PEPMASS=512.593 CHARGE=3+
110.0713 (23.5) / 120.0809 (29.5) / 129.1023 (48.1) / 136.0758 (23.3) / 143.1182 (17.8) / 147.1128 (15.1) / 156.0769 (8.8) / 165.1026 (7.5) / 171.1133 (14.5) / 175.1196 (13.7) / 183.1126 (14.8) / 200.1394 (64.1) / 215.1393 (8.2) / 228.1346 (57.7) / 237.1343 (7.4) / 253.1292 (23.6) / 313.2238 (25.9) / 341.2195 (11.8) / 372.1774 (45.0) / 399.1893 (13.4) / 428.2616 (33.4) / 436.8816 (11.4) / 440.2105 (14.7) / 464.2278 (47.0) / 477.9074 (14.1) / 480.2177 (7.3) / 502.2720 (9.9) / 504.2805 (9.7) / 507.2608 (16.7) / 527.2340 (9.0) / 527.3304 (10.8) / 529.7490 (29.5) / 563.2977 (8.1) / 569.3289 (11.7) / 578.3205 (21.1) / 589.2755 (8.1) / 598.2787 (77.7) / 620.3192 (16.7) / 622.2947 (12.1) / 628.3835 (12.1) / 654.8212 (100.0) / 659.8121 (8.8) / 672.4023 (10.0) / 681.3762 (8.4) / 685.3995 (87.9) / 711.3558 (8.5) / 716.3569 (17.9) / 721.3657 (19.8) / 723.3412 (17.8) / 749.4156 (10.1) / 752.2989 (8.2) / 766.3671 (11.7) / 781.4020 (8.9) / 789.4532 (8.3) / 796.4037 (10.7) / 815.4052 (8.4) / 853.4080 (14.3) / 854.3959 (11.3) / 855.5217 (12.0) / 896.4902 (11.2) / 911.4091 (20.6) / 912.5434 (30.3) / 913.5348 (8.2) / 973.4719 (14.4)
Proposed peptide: NLLHVTDTGVGMTR + a sodium ion in place of a proton (+21.982 Da) (site open) (prob. 0.90)
Protein: Endoplasmin (Hsp90b1, P08113)
Ion assignments: 175.1196 [y1]; 464.2278 [y4]; 563.2977 [y5]; 620.3192 [y6]; 721.3657 [y7]; 480.2177 [y9(2+)]; 529.7490 [y10(2+)]; 598.2787 [y11(2+)]; 399.1893 [y11(3+)]; 654.8212 [y12(2+)]; 436.8816 [y12(3+)]; 711.3558 [y13(2+)]; 228.1346 [b2]; 341.2195 [b3]; 815.4052 [b7]; 973.4719 [b9]; 589.2755 [y11-H2O(2+)]; 622.2947 [b12-NH3(2+)]; 200.1394 [a2]; 313.2238 [a3]; 237.1343 [int. HV]; 110.0713 [imm(H)]

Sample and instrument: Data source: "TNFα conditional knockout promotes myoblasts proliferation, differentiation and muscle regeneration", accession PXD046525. Sample species: Mus musculus. Digestion of the proteins employed trypsin. Instrument: Orbitrap Exploris 480, HCD.